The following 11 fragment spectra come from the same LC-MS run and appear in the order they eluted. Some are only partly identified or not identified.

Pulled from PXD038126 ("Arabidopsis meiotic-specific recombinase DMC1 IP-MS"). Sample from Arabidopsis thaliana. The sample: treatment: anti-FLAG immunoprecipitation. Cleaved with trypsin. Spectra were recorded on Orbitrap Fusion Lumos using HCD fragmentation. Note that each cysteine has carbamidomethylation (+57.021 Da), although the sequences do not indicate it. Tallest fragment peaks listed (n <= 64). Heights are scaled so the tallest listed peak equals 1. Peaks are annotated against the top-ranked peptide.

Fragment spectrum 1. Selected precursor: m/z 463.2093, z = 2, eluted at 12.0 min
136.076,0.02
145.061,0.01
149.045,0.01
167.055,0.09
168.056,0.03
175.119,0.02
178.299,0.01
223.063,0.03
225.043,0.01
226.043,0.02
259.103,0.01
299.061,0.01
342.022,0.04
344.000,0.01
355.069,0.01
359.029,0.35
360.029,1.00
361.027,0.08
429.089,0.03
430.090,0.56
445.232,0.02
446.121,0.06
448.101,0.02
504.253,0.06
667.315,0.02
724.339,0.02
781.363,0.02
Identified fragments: 175.119: y1, 504.253: y5, 667.315: y6, 724.339: y7, 781.363: y8, 145.061: b2, 259.103: b4, 136.076: immonium Y
Best candidate: SGGGYGGSQR [90%]

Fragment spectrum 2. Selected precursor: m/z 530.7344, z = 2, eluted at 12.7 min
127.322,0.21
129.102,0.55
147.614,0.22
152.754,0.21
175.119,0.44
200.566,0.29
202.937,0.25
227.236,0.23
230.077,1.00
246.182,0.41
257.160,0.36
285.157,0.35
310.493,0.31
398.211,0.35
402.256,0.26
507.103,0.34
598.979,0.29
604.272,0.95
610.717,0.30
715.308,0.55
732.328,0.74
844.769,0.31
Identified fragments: 175.119: y1, 604.272: y6, 732.328: y7, 230.077: b2, 715.308: y7-17, 285.157: int VQG
Best candidate: DNVQGGGEER [90%]

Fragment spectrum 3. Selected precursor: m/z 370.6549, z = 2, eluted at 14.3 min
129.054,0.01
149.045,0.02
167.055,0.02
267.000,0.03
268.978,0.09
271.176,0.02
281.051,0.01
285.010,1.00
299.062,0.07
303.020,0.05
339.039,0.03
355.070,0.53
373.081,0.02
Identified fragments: no ion series assigned
Best candidate: GGGDCFK [60%]

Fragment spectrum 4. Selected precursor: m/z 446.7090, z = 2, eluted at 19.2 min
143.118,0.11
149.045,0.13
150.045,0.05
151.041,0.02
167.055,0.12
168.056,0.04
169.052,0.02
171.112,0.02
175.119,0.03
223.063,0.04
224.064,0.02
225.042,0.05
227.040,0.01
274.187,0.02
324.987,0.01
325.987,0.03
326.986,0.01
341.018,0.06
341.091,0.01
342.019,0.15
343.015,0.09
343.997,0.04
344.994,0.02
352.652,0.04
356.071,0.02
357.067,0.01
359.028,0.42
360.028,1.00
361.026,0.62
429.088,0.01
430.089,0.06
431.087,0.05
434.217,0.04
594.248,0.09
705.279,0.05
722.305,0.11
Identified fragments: 175.119: y1, 274.187: y2, 434.217: y3, 594.248: y4, 722.305: y5, 171.112: b2, 705.279: y5-17, 143.118: a2
Best candidate: GLQCCVR [90%]

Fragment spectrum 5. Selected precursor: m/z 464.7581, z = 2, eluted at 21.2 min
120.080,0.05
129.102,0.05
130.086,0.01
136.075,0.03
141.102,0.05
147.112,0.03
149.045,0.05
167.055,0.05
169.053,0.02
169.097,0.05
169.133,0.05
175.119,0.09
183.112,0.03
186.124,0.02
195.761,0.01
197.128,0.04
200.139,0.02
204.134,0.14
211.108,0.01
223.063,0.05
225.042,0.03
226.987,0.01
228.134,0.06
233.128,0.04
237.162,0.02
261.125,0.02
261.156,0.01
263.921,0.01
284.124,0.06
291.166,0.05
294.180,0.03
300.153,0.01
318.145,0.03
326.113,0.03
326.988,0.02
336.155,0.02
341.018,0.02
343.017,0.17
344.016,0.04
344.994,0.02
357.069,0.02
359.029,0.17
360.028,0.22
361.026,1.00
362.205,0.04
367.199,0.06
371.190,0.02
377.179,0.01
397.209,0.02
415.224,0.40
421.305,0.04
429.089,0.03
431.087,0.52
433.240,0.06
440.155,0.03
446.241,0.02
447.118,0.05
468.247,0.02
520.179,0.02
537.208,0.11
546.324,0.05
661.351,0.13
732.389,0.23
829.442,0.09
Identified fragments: 147.112: y1, 204.134: y2, 291.166: y3, 362.205: y4, 433.240: y5, 546.324: y6, 661.351: y7, 732.389: y8, 829.442: y9, 415.224: y9(2+), 197.128: b2, 129.102: y1-18, 130.086: y1-17, 186.124: y2-18, 169.133: a2, 284.124: int PAD, 300.153: int ADL, 371.190: int ADLA, 397.209: int PADL, 468.247: int PADLA
Best candidate: VPADLAASGK [99%]

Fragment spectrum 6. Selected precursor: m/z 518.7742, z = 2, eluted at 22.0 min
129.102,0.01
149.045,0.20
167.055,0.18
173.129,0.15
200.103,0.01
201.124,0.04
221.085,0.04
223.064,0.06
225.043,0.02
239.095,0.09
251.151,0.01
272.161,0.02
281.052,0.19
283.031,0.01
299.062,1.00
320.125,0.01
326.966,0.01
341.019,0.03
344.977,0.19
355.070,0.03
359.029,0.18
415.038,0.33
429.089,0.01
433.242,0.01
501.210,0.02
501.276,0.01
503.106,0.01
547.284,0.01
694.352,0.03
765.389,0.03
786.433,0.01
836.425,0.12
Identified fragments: 433.242: y4, 547.284: y5, 694.352: y6, 765.389: y7, 836.425: y8, 201.124: b2, 272.161: b3, 129.102: y1-18, 173.129: a2
Best candidate: TVAAFNAQSK [90%]

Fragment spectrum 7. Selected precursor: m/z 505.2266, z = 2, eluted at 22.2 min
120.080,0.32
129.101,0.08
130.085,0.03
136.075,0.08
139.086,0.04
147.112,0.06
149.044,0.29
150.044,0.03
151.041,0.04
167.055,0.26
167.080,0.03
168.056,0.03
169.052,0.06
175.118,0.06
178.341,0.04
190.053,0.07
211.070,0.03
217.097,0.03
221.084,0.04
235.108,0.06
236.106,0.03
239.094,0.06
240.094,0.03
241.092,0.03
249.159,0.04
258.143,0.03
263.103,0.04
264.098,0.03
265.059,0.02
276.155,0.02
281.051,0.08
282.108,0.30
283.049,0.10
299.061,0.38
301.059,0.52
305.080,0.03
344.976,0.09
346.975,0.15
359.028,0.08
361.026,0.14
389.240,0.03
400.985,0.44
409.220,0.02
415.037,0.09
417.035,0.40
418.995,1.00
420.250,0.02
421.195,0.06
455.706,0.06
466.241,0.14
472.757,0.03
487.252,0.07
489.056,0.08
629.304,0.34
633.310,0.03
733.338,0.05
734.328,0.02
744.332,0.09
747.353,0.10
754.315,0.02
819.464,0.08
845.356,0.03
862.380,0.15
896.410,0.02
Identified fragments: 147.112: y1, 276.155: y2, 389.240: y3, 633.310: y5, 747.353: y6, 862.380: y7, 263.103: b2, 129.101: y1-18, 130.085: y1-17, 258.143: y2-18, 845.356: y7-17, 235.108: a2, 120.080: immonium F
Best candidate: FDNEDLEK [90%]

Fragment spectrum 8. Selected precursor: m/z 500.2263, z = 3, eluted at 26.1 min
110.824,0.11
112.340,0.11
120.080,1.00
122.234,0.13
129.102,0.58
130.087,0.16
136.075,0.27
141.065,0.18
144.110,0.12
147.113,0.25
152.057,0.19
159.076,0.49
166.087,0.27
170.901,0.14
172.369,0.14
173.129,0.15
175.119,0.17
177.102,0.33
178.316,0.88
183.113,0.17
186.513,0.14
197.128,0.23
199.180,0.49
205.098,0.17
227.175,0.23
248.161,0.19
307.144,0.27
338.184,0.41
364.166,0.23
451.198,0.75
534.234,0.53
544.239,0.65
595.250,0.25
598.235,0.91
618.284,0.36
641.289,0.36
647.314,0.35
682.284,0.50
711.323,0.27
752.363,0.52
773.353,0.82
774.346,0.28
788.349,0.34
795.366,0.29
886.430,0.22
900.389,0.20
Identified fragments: 147.113: y1, 307.144: y2, 364.166: y3, 451.198: y4, 598.235: y5, 711.323: y6, 544.239: b5, 641.289: b6, 788.349: b7, 129.102: y1-18, 130.087: y1-17, 534.234: y5-64, 159.076: a2, 120.080: immonium F
Best candidate: DANKDPFLM(ox)SGCK [99%]

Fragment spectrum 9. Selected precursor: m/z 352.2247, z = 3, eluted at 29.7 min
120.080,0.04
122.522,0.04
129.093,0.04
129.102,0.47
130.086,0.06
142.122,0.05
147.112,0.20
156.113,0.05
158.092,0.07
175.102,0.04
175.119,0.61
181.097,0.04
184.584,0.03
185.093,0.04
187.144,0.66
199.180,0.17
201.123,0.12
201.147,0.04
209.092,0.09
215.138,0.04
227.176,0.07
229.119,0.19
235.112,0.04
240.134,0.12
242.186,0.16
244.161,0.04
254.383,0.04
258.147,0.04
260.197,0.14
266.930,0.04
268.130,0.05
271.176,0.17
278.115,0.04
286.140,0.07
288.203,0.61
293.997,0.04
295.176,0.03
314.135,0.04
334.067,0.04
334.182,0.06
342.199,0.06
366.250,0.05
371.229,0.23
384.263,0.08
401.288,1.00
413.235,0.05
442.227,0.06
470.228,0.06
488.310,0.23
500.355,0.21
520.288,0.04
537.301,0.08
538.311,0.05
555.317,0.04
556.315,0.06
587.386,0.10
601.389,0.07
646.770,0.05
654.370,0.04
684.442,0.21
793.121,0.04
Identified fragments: 175.119: y1, 288.203: y2, 401.288: y3, 201.147: y3(2+), 500.355: y4, 587.386: y5, 684.442: y6, 242.186: b2, 371.229: b3, 555.317: b5, 158.092: y1-17, 271.176: y2-17, 384.263: y3-17, 537.301: b5-18, 185.093: int PS, 199.180: int LL-28, 227.176: int LL, 240.134: int KE-18, 258.147: int KE, 314.135: int EPS, 442.227: int KEPS
Best candidate: LKEPSVLLR [98%]

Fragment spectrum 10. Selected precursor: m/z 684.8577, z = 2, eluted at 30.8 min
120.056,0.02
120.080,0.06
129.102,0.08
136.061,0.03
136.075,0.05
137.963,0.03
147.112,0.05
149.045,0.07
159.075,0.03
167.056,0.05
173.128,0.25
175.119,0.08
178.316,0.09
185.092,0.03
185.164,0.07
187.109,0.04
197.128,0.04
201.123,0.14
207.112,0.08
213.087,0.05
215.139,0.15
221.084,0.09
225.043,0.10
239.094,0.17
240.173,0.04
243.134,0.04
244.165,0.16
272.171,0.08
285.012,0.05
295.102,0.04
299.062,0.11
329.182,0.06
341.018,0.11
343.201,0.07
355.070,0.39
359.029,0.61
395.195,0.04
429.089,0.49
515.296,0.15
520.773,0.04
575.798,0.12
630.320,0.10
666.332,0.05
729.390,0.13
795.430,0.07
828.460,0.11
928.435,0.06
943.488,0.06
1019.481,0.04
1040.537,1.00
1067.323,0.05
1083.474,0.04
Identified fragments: 175.119: y1, 272.171: y2, 515.296: y5, 630.320: y6, 729.390: y7, 828.460: y8, 943.488: y9, 1040.537: y10, 520.773: y10(2+), 201.123: b2, 329.182: b3, 575.798: y11-18(2+), 173.128: a2
Best candidate: SLQPDVVDSGVPR [99%]

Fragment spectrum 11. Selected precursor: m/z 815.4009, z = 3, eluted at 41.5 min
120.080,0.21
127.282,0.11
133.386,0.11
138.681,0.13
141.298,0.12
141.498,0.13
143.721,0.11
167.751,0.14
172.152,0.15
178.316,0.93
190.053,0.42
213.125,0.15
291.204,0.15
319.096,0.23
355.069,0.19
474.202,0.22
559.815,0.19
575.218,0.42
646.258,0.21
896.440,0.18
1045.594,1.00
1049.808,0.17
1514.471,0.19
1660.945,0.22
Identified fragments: 1045.594: y11, 190.053: b1, 319.096: b2, 575.218: b5, 646.258: b6
Best candidate: (ac)-M(ox)EANAAVDGTGNPIPTSAVLTASAK [60%]